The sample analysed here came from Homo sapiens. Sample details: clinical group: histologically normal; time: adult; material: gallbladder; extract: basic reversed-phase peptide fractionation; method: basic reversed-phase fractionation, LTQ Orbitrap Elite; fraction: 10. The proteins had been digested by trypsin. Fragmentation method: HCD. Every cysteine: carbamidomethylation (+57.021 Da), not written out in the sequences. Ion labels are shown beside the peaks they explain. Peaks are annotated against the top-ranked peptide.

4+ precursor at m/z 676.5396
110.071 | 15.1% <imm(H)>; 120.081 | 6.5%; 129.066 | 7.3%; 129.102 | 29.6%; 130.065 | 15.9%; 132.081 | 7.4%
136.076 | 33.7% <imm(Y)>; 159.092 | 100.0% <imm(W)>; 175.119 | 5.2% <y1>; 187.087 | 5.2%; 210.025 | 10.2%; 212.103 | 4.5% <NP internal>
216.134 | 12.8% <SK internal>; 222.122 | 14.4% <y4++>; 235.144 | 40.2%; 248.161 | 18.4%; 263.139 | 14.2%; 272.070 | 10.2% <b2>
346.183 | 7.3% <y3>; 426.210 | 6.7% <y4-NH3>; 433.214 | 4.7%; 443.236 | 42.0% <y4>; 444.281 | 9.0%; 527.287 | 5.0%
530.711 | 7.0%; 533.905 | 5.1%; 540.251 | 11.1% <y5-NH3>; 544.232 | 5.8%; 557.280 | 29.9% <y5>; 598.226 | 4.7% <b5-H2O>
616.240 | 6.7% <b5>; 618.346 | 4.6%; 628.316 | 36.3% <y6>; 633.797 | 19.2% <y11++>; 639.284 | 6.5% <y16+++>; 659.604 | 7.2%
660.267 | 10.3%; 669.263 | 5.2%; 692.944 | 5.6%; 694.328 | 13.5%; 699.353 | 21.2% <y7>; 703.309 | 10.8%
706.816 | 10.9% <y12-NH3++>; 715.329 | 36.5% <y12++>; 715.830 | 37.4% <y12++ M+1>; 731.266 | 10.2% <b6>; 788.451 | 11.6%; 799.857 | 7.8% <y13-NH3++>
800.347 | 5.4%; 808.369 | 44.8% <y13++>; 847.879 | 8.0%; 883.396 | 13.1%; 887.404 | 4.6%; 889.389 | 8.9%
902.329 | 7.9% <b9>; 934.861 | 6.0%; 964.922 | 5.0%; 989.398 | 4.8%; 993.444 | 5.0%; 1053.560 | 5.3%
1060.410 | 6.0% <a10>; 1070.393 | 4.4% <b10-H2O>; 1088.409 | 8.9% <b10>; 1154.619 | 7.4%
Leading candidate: [-17.0265]-QCSKEDGGGWWYNRCHAANPNGR, secure, 99%
Theoretical neutral mass: 2702.1251 Da; Bond coverage: 14 of 22; Protein match: Fibrinogen beta chain (FGB, P02675)